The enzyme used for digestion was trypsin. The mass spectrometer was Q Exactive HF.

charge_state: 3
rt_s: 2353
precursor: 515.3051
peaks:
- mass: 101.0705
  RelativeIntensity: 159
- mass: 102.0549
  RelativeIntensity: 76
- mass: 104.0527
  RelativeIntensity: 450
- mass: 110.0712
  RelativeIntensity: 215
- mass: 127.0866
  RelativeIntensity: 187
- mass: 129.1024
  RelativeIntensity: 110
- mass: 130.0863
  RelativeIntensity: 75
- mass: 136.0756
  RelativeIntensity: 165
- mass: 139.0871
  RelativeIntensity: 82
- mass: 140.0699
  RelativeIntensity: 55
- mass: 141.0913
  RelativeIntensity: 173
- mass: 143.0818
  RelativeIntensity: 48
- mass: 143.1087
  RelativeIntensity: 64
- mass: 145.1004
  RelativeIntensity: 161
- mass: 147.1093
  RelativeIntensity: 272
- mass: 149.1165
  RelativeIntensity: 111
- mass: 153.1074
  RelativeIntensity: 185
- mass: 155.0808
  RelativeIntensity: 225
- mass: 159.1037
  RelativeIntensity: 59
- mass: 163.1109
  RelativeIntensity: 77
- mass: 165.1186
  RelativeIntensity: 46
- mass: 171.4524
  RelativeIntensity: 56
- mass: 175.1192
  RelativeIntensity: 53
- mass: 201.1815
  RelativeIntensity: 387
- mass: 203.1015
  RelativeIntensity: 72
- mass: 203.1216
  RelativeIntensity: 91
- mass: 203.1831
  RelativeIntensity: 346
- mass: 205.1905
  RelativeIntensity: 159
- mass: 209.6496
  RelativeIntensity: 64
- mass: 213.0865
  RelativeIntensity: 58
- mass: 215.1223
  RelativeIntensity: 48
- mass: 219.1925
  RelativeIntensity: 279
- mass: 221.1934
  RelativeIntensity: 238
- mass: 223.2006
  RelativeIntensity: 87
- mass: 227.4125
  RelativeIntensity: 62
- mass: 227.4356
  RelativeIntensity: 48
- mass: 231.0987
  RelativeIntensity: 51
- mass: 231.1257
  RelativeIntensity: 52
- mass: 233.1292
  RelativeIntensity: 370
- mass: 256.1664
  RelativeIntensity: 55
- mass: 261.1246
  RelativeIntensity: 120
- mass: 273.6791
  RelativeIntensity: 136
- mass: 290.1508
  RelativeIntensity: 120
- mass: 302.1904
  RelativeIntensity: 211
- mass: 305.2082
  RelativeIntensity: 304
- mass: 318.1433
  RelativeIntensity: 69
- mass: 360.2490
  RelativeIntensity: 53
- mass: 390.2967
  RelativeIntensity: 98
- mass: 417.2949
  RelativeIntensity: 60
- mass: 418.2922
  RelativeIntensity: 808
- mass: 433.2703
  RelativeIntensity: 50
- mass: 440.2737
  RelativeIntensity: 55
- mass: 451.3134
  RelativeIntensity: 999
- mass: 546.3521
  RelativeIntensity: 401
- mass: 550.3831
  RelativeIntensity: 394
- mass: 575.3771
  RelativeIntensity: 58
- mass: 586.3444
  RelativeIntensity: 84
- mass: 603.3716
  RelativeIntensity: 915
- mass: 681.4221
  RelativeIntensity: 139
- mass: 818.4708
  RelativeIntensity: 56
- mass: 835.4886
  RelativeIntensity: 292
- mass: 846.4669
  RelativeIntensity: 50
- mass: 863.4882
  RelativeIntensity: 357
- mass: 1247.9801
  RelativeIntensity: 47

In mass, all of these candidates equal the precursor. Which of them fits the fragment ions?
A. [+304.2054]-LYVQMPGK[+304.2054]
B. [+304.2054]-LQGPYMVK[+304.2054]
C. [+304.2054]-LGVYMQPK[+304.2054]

Best fit: B

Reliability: 99%
Matched peaks: 451.3134 y1, 550.3831 y2, 681.4221 y3, 418.2922 b1, 546.3521 b2, 603.3716 b3, 863.4882 b5, 586.3444 b3-NH3, 846.4669 b5-NH3, 390.2967 a1, 575.3771 a3, 835.4886 a5, 127.0866 GP-CO internal, 155.0808 GP internal, 318.1433 GPY internal, 101.0705 imm Q, 104.0527 imm M, 136.0756 imm Y, 305.2082 whole tag